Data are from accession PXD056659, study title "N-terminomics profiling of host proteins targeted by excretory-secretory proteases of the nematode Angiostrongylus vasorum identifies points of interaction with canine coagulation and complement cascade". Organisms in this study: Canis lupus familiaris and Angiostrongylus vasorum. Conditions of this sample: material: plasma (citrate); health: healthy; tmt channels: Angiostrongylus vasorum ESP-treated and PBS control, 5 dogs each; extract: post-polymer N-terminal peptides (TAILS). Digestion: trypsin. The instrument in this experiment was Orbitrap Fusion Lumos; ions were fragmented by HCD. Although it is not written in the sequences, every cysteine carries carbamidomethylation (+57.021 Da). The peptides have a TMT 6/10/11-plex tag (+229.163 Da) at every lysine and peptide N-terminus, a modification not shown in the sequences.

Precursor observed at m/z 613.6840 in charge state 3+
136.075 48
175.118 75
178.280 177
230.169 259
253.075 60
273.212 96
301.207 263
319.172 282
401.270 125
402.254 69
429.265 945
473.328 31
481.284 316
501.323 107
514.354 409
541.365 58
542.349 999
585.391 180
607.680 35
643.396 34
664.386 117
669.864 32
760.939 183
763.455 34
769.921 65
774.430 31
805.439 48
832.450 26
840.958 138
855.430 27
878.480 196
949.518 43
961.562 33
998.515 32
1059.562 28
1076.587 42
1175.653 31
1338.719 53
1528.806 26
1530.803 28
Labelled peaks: y1 at 175.12; y3 at 319.17; y7 at 961.56; y7²⁺ at 481.28; y8 at 1076.59; y9 at 1175.65; y10 at 1338.72; y10²⁺ at 669.86; y12²⁺ at 769.92; b1 at 301.21; b2 at 402.25; b3 at 501.32; b4 at 664.39; b5 at 763.46; b6 at 878.48; b7 at 949.52; b10²⁺ at 760.94; y5-NH3 at 774.43; y8-NH3 at 1059.56; a1 at 273.21; a3 at 473.33; parent-H2O³⁺ at 607.68; internal DAVK at 643.40; immonium Y at 136.08; intact tag at 230.17
Sequence: ATVYVDAVKDSGR (confidence 99%)
Modifications: only the fixed ones
Elemental formula: C75[13C]8H137N19[15N]2O25
Monoisotopic mass: 1838.0304 Da
Backbone bonds with an ion: 9 of 12
Protein: Apolipoprotein A-I (APOA1, P02648)
Stretches of unproven order: V8-D10, S11-G12